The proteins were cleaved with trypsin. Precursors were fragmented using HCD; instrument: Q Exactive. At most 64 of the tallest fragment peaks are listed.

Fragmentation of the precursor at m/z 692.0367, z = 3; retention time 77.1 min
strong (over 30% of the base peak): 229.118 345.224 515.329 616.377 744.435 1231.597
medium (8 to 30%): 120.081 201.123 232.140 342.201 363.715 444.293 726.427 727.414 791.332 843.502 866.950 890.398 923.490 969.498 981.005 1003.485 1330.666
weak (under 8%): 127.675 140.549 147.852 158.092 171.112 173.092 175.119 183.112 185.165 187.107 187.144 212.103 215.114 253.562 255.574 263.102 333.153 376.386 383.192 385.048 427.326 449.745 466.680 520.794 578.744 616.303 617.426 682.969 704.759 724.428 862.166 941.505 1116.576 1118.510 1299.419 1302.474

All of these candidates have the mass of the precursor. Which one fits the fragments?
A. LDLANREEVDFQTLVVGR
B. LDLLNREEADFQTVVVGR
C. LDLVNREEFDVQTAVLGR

The answer is LDLVNREEFDVQTAVLGR, option C. The matched b and y ions number 7 for A, 7 for B and 18 for C.

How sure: 0.99
Identified fragments: y1 (175.119); y2 (232.140); y3 (345.224); y4 (444.293); y5 (515.329); y6 (616.377); y7 (744.435); y8 (843.502); y15(2+) (866.950); y16(2+) (923.490); y17(2+) (981.005); b2 (229.118); b3 (342.201); b8 (969.498); b9 (1116.576); b10 (1231.597); b10(2+) (616.303); b11 (1330.666); y1-NH3 (158.092); y2-NH3 (215.114); y7-H2O (726.427); y7-NH3 (727.414); y7-H2O(2+) (363.715); y9-NH3 (941.505); a2 (201.123); internal AV (171.112); internal TA (173.092); internal FD (263.102); imm F (120.081)